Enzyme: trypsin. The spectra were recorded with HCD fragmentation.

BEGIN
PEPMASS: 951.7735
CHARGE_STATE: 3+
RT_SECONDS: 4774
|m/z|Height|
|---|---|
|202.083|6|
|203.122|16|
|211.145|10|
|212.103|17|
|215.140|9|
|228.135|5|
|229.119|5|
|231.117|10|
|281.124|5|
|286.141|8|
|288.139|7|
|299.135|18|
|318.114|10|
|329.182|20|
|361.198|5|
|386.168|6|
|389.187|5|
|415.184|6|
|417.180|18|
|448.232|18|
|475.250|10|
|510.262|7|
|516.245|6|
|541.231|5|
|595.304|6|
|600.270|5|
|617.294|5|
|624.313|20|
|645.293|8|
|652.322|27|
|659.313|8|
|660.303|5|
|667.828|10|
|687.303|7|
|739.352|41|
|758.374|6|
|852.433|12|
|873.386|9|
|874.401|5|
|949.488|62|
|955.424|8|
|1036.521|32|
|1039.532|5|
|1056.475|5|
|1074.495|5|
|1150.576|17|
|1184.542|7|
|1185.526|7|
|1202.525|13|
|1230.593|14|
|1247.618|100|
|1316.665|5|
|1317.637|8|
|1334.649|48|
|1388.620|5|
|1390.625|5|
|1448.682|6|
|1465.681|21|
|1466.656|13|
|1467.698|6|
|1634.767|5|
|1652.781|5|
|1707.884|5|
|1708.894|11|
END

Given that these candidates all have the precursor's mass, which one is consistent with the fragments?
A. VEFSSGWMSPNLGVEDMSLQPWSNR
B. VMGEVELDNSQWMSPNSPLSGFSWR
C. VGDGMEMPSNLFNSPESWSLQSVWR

B: VMGEVELDNSQWMSPNSPLSGFSWR. In terms of matched b and y ions, the counts are 2 for A, 23 for B and 1 for C.

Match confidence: 99%
Fragment assignments:
- 202.083: int NS
- 203.122: a2+
- 211.145: int PL
- 212.103: int PN
- 229.119: int EV
- 231.117: b2+
- 281.124: int SPN-H2O
- 286.141: int GEV
- 288.139: b3+
- 299.135: int SPN
- 318.114: int MGE
- 361.198: y2+
- 386.168: int SPNS
- 389.187: a4+
- 415.184: int GEVE
- 417.180: b4+
- 448.232: y3+
- 475.250: y8++
- 516.245: b5+
- 595.304: y4+
- 617.294: a6+
- 624.313: y11++
- 645.293: b6+
- 652.322: y5+
- 659.313: y12-NH3++
- 667.828: y12++
- 739.352: y6+
- 758.374: b7+
- 852.433: y7+
- 949.488: y8+
- 1036.521: y9+
- 1056.475: b10-H2O+
- 1150.576: y10+
- 1184.542: b11-H2O+
- 1185.526: b11-NH3+
- 1202.525: b11+
- 1230.593: y11-NH3+
- 1247.618: y11+
- 1317.637: y12-NH3+
- 1334.649: y12+
- 1388.620: b12+
- 1448.682: y13-NH3+
- 1465.681: y13+